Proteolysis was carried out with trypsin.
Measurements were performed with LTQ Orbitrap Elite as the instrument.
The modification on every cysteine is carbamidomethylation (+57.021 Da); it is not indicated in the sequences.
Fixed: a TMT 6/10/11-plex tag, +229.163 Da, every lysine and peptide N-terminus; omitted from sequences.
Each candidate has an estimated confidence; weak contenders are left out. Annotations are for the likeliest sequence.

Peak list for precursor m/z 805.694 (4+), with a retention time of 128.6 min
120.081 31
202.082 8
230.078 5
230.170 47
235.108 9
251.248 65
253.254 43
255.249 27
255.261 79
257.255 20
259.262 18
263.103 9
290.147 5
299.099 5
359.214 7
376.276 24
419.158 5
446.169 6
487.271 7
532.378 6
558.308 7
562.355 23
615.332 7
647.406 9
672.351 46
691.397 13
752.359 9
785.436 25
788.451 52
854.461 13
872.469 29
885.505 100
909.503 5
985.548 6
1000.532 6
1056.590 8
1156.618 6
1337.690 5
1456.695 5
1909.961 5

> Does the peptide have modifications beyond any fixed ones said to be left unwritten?
The answer is no.

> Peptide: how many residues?
The peptide has 25 residues.

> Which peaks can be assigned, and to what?
y1 (376.276), y2 (532.378), y3 (647.406), y5 (909.503), y9 (1337.690), b1 (359.214), b3 (487.271), b4 (558.308), b5 (615.332), b6 (672.351), b7 (785.436), b8 (872.469), b9 (985.548), b10 (1056.590), b8-H2O (854.461), F immonium (120.081), whole tag (230.170)

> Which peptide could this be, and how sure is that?
EAGAGGLSIAVEGPSKAELDFDDRK
Certainty: secure

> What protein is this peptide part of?
Calponin-homology (CH) domain-containing protein (MGAL_10B092334B, A0A8B6CEG0), residues 2350 to 2374.

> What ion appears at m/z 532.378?
m/z 532.378 corresponds to y2, i.e. the last 2 residues (RK), charge 1+.